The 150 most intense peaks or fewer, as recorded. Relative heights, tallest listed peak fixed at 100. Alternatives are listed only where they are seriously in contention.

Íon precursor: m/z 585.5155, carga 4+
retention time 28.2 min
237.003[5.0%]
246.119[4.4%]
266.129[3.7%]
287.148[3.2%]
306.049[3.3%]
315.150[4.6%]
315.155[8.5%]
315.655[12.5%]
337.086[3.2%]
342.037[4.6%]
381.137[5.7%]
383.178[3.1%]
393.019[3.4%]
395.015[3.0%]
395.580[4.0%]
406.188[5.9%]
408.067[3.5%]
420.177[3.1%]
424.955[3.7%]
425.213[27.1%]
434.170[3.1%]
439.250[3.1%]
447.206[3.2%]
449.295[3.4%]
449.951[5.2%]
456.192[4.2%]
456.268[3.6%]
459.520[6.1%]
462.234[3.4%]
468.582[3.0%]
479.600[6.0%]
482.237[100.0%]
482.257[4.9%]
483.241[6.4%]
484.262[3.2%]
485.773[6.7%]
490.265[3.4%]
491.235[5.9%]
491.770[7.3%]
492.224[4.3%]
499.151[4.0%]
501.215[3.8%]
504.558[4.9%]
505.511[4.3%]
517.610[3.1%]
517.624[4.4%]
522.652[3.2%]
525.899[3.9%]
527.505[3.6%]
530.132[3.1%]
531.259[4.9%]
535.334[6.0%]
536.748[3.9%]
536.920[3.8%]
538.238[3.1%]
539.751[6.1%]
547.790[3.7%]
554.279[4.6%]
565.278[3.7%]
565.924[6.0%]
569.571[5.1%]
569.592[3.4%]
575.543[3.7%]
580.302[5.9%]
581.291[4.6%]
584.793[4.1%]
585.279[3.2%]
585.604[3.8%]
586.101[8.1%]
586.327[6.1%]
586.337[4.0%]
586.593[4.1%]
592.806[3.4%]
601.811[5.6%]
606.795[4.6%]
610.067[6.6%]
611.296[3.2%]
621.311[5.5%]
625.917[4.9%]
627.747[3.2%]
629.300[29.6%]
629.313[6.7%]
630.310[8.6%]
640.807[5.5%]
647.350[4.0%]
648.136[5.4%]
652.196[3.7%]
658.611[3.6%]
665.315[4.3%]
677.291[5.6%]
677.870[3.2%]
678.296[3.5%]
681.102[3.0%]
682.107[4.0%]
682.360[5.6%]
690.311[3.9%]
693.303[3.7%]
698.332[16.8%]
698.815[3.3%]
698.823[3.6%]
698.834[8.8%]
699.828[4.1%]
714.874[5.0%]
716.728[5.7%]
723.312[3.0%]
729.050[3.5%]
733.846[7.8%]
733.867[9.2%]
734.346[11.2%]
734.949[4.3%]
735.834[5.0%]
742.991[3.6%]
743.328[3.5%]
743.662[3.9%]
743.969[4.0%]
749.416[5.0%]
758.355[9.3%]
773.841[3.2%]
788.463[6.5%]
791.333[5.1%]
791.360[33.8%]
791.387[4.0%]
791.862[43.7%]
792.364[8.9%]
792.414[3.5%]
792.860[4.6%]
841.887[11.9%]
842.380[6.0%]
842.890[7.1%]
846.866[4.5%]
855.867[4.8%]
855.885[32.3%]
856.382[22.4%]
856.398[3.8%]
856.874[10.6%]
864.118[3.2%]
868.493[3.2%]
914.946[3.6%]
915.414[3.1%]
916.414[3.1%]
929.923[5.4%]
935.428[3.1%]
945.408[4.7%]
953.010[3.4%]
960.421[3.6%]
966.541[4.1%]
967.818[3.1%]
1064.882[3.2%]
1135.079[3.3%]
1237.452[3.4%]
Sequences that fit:
* LWRYGDFRADDADEFGYSR 0.99
Matched intensity: 42%
From protein: Staphylococcal nuclease domain-containing protein 1 (Snd1, Q78PY7)
Position in protein: 892-910
Organism: Mus musculus
Order not fixed by the main ion series: L1-R3, Y4-D6, F7-R8, A9-D10, S18-R19
Fragment ions:
425.21  y3
482.24  y4
629.30  y5
315.16  y5(2+)
758.36  y6
456.27  b3
791.39  b6
547.79  b8(2+)
640.81  b10(2+)
698.33  b11(2+)
733.85  b12(2+)
791.36  b13(2+)
855.89  b14(2+)
693.30  b17(3+)
611.30  y5-H2O
439.25  b3-NH3
846.87  b14-H2O(2+)
492.22  int(RYGD)
483.24  y4+i
698.83  b11(2+)+i
734.35  b12(2+)+i
791.86  b13(2+)+i
792.36  b13(2+)+2i
792.86  b13(2+)+3i
856.38  b14(2+)+i

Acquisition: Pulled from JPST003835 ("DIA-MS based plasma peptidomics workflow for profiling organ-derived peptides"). Sample source (organism): Mus musculus. The sample: material: pancreas; extract: endogenous peptide extract. Undigested sample; no protease applied. Run on timsTOF HT.